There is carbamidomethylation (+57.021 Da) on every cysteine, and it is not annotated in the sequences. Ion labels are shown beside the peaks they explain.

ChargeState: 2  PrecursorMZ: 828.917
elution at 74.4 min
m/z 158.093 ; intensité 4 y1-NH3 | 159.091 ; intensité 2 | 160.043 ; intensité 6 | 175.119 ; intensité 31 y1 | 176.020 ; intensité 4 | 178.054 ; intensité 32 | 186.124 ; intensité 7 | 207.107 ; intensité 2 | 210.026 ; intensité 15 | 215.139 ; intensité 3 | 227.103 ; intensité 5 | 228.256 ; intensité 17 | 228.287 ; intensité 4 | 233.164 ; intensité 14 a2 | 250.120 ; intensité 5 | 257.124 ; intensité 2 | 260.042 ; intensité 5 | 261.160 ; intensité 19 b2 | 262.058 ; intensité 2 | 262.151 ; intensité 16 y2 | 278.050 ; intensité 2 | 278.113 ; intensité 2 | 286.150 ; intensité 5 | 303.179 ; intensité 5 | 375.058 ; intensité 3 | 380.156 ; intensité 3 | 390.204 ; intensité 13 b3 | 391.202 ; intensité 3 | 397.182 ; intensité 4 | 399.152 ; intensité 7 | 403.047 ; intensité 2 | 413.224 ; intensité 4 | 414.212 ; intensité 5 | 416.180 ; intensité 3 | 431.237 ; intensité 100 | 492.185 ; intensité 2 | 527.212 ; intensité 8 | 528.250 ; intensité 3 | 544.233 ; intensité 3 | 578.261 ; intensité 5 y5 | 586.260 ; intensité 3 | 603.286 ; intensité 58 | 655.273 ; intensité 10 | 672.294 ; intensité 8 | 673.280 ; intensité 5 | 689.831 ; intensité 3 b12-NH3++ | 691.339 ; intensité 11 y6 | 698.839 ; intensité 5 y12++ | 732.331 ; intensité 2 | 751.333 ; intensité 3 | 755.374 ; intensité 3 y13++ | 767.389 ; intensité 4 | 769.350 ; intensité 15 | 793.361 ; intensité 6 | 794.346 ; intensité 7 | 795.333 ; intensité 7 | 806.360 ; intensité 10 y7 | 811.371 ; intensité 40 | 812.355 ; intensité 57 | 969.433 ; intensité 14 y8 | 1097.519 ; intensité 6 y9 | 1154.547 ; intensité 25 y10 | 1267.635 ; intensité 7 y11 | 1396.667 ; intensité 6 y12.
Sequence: FLEIGKYDLSNDSR
Est. probability: 99%
PTMs: none; Monoisotopic mass: 1655.8155 Da; Share of listed intensity explained: 28%; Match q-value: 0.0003; Neutral mass: 1655.819 Da; Stretches of unproven order: S10-D12

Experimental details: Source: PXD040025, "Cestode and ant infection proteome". Derived from Temnothorax nylanderi. The protease used was trypsin. Setup: Q Exactive HF, HCD.